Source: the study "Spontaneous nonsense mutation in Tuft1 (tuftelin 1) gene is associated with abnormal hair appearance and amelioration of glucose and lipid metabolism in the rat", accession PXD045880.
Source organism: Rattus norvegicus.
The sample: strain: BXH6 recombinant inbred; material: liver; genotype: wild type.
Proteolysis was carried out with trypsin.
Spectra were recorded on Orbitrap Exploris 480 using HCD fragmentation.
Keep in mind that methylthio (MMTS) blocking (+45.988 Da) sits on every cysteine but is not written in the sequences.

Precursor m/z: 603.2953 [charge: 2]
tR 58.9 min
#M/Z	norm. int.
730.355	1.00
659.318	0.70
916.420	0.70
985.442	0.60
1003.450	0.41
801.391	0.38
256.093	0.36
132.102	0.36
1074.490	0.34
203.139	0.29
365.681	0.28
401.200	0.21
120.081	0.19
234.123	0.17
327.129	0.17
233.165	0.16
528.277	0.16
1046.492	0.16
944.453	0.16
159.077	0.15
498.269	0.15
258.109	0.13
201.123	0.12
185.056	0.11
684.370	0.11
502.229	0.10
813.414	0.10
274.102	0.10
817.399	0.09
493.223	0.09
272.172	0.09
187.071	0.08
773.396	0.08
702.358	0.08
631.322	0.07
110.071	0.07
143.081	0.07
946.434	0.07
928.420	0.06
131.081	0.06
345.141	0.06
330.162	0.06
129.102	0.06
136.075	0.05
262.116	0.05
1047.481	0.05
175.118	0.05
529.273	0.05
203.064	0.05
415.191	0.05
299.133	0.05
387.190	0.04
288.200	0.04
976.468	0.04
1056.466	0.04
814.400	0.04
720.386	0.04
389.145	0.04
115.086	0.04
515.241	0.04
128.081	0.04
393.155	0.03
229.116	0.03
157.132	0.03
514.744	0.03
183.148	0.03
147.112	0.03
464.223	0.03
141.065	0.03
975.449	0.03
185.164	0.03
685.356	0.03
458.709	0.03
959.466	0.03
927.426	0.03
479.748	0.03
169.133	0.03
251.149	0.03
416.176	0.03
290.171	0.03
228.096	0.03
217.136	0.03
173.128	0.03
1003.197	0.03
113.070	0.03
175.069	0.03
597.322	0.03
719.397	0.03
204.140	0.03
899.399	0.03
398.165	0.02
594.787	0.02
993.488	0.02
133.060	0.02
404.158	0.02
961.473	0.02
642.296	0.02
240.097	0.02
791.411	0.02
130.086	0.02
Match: REELMAADSAL (firm)
Modified residues: none
Calculated mass: 1204.5758 Da
Mass error: +0.2 ppm
Share of listed intensity explained: 70%
Bond coverage: 8 of 10
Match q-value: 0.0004
Source protein: Sulfate anion transporter 1 (Slc26a1, P45380)
Order taken from the database: R1-E3
Ions assigned: 115.086 = int(AA-28); 131.081 = int(SA-28); 132.102 = y1; 141.065 = int(SA-18); 143.081 = int(AA); 159.077 = int(SA); 175.069 = int(DS-28); 185.056 = int(DS-18); 187.071 = int(AD); 203.064 = int(DS); 203.139 = y2; 204.140 = y2+i; 256.093 = int(ADS-18); 258.109 = int(AAD); 274.102 = int(ADS); 290.171 = y3; 330.162 = b5^2; 345.141 = int(AADS); 365.681 = b6^2; 387.190 = y4-18; 398.165 = b3-17; 401.200 = b7^2; 415.191 = b3; 458.709 = b8^2; 493.223 = b9-18^2; 502.229 = b9^2; 528.277 = b4; 594.787 = precursor-17^2; 631.322 = a5; 642.296 = b5-17; 659.318 = b5; 702.358 = a6; 730.355 = b6; 773.396 = a7; 801.391 = b7; 899.399 = b8-17; 916.420 = b8; 975.449 = a9; 985.442 = b9-18; 1003.450 = b9; 1046.492 = a10; 1074.490 = b10